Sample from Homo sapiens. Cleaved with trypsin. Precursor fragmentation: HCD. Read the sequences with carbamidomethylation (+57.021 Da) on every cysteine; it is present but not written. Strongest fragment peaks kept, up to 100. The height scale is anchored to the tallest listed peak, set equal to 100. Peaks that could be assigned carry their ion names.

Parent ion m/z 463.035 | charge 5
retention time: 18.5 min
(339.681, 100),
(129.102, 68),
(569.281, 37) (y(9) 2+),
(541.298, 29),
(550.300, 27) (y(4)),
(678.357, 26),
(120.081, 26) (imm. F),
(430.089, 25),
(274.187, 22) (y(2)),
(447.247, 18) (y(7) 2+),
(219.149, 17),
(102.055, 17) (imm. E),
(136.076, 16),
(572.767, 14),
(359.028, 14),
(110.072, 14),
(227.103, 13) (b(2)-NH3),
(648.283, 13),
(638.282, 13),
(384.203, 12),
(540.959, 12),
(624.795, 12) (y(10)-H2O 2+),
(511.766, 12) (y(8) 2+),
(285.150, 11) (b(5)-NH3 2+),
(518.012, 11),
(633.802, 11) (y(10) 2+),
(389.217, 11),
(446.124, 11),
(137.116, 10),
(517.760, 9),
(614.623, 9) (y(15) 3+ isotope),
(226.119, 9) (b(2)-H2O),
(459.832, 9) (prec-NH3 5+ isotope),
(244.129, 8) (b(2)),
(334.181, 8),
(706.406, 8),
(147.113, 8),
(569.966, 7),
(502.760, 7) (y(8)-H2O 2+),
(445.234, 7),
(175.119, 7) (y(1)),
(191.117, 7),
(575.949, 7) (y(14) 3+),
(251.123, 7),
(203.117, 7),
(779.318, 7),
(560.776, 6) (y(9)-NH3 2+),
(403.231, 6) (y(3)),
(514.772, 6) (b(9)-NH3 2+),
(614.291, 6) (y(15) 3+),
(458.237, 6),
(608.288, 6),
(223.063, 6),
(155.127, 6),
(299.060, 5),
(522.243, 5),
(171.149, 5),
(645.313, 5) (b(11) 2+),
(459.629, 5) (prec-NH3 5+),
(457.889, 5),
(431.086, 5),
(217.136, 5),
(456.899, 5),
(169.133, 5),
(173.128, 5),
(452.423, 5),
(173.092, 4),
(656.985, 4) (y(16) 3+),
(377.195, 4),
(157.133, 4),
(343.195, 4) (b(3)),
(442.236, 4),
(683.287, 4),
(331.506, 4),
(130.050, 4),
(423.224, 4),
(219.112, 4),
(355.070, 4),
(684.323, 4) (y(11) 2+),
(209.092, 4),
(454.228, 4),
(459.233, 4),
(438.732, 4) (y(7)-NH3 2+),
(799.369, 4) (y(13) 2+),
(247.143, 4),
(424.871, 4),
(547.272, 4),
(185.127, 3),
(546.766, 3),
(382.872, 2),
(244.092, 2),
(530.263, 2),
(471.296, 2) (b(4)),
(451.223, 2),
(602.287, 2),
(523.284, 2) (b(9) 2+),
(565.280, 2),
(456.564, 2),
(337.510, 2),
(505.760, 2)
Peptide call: KDVKDKETTEN[+0.9840]ENTKFEVR, 0.99
Modified residues: deamidation on N11 | Monoisotopic mass: 2310.1339 Da | Matched intensity: 33% | Bonds covered: 14 of 18 | Organism: Homo sapiens | Neutral mass: 2310.139 Da